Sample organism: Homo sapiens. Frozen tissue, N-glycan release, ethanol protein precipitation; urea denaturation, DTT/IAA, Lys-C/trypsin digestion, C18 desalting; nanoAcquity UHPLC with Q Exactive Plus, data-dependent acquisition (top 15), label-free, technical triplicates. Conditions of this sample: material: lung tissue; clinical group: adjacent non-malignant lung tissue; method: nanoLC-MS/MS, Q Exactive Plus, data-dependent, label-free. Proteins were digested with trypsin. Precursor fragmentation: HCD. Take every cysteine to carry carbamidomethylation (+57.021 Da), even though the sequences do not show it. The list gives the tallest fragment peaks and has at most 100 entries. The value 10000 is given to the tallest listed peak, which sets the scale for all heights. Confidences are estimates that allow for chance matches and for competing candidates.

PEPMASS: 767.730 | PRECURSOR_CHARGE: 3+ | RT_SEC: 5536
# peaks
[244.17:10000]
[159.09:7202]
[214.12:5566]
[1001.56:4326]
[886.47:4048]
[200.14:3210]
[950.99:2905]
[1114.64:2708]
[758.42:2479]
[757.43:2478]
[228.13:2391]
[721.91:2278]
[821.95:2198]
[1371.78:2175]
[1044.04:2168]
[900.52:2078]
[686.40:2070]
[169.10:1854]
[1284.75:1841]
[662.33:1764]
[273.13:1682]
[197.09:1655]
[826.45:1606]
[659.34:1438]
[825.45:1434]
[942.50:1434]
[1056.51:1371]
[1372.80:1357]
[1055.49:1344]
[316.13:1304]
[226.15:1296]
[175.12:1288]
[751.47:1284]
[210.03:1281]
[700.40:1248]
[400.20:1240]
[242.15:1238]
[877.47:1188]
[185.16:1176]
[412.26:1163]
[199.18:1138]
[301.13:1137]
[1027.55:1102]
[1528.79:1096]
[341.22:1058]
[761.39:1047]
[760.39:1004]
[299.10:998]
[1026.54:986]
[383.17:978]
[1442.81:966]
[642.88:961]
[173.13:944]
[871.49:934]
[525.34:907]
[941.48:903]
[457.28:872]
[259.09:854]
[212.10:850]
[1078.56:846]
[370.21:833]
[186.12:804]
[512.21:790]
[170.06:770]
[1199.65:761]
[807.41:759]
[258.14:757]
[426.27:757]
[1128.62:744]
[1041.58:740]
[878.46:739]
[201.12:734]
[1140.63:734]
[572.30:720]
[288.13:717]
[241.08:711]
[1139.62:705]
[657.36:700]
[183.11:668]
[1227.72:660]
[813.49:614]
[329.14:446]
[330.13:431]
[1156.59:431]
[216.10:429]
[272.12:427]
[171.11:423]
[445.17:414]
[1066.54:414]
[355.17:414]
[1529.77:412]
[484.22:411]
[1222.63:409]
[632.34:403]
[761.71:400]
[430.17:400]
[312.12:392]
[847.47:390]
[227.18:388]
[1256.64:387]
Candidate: VNWEEEAASGLLTSLKDNVPK via the M+1 peak
Reliability: good, 90%
Lower-ranked matches: nothing close
Modifications: none
Molecular formula: C101H162N26O35
Species: Homo sapiens
Measured neutral mass: 2300.168 Da (M+1 peak)
Interpreted peaks:
m/z 159.09: imm(W)
m/z 171.11: internal-GL
m/z 173.13: internal-SL-CO
m/z 183.11: internal-SL-H2O
m/z 186.12: a_2
m/z 197.09: b_2-NH3
m/z 199.18: internal-LL-CO
m/z 201.12: internal-SL
m/z 214.12: b_2
m/z 226.15: y_2-H2O
m/z 227.18: internal-LL
m/z 241.08: internal-EE-H2O
m/z 244.17: y_2
m/z 258.14: internal-SGL
m/z 259.09: internal-EE
m/z 272.12: internal-EAA
m/z 273.13: internal-NW-CO
m/z 288.13: internal-WE-CO
m/z 301.13: internal-NW
m/z 312.12: internal-EEA-H2O
m/z 316.13: internal-WE
m/z 329.14: internal-DNV
m/z 330.13: internal-EEA
m/z 383.17: b_3-NH3
m/z 400.20: b_3
m/z 430.17: internal-NWE
m/z 445.17: internal-WEE
m/z 457.28: y_4
m/z 512.21: b_4-NH3
m/z 572.30: y_5
m/z 642.88: y_12²⁺
m/z 686.40: y_13²⁺
m/z 700.40: y_6
m/z 721.91: y_14²⁺
m/z 757.43: y_15²⁺
m/z 761.39: precursor-H2O³⁺
m/z 761.71: precursor-NH3³⁺
m/z 813.49: y_7
m/z 821.95: y_16²⁺
m/z 877.47: y_17-H2O²⁺
m/z 886.47: y_17²⁺
m/z 900.52: y_8
m/z 950.99: y_18²⁺
m/z 1001.56: y_9
m/z 1044.04: y_19²⁺
m/z 1114.64: y_10
m/z 1227.72: y_11
m/z 1284.75: y_12
m/z 1371.78: y_13
m/z 1442.81: y_14